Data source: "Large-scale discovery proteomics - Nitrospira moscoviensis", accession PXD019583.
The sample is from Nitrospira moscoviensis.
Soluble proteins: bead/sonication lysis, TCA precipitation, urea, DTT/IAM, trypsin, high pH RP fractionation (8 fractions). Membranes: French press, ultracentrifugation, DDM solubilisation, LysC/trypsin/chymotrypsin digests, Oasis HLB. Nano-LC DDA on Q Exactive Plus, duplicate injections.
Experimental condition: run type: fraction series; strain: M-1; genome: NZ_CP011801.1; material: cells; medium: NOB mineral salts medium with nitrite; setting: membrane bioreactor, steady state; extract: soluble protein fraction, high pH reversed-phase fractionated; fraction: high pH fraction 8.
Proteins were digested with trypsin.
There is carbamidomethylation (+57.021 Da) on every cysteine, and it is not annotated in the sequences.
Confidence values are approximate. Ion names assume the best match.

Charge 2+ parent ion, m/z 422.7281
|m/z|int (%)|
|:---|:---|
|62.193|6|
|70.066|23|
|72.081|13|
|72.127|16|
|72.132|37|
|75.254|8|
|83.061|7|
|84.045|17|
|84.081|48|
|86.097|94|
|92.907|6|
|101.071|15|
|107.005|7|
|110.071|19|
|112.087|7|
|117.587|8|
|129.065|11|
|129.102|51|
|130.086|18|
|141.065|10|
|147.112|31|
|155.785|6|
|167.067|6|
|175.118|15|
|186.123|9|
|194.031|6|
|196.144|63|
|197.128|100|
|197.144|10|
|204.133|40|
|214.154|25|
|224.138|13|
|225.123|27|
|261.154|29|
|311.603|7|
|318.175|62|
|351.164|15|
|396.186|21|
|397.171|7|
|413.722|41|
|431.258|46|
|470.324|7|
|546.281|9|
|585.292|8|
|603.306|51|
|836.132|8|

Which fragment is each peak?
147.112 [y1]; 204.133 [y2]; 261.154 [y3]; 318.175 [y4]; 431.258 [y5]; 546.281 [y6]; 603.306 [y7]; 129.102 [y1-H2O]; 130.086 [y1-NH3]; 186.123 [y2-H2O]; 585.292 [y7-H2O]; 224.138 [b2-H2O]; 225.123 [b2-NH3]; 396.186 [b4-H2O]; 397.171 [b4-NH3]; 101.071 [a1]; 214.154 [a2]; 413.722 [parent-H2O++]; 84.045 [imm Q-NH3]; 84.081 [imm K-NH3]; 86.097 [imm L/I]

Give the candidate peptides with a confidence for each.
1. QLGDLGGGK - near certain

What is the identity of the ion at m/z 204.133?
The ion observed at m/z 204.133 is y2. It represents the last 2 residues (GK), charge 1+.

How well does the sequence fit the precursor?
m/z (calc) = 422.7298; error = -4.0 ppm.

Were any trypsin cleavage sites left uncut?
No, none.